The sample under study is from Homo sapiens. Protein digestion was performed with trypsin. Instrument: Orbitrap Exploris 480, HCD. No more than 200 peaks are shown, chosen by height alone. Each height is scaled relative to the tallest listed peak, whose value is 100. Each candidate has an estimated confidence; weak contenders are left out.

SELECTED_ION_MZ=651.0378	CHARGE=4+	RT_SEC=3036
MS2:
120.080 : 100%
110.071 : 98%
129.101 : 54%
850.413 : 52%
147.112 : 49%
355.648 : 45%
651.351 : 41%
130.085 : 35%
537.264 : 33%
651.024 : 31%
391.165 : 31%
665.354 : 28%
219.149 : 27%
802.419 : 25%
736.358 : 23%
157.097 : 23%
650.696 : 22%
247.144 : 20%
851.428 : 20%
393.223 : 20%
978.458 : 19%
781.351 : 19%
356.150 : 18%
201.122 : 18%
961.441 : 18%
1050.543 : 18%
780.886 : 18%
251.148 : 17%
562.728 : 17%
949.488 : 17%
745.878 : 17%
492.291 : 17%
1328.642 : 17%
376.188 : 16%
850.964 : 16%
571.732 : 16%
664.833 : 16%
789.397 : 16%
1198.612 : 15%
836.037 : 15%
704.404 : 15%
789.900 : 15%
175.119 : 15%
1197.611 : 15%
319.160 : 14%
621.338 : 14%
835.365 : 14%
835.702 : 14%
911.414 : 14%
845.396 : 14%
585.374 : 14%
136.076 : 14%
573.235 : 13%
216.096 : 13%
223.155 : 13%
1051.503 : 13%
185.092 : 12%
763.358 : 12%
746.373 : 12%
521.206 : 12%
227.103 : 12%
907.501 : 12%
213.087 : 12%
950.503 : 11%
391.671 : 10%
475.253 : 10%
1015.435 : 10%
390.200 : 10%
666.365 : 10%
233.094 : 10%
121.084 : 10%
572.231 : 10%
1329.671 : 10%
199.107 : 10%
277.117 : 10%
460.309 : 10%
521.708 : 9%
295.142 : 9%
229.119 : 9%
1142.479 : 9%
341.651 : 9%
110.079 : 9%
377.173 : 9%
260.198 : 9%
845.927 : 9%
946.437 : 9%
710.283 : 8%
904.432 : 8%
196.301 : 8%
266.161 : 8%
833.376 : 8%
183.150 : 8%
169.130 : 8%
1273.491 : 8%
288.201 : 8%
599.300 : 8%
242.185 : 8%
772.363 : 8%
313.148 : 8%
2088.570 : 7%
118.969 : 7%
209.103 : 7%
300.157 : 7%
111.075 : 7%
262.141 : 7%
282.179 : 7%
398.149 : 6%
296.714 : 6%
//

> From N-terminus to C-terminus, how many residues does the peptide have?
Length: 22 residues.

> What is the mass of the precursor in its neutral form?
2600.122 Da, the result of (m/z minus 1.00728) times 4.

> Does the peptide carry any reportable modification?
No modifications to list.

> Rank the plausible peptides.
PSQMEHAMETMMFTFHKFAGDK
Confidence: firm

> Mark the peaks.
147.112: y1 +K
262.141: y2 +D
319.160: y3 +G
390.200: y4 +A
537.264: y5 +F
665.354: y6 +K
802.419: y7 +H
949.488: y8 +F
475.253: y8++
1050.543: y9 +T
1197.611: y10 +F
599.300: y10++
1328.642: y11 +M
664.833: y11++
780.886: y13++ +TM
845.396: y14++ +E
946.437: y16++ +AM
835.365: y21+++
185.092: b2 +PS
313.148: b3 +Q
573.235: b5 +ME
710.283: b6 +H
355.648: b6++
391.165: b7++ +A
521.206: b9++ +ME
1142.479: b10 +T
571.732: b10++
1273.491: b11 +M
129.101: y1-H2O
130.085: y1-NH3
772.363: y13-NH3++
295.142: b3-H2O
562.728: b10-H2O++
157.097: a2
209.103: internal HA
216.096: internal SQ
233.094: internal TM
266.161: internal HK
398.149: internal MEH
110.071: H immonium
120.080: F immonium
111.075: H immonium M+1
121.084: F immonium M+1
356.150: b6++ M+1
521.708: b9++ M+1
572.231: b10++ M+1
835.702: y21+++ M+1
836.037: y21+++ M+2
1198.612: y10 M+1
Apparently also in the isolation window: VFEVSLADLQNDEVAFR/3 at m/z 651.33, with y1 175.119, b2 247.144, b3 376.188, y3 393.223, y4 492.291, y5 621.338, y6 736.358, y8 978.458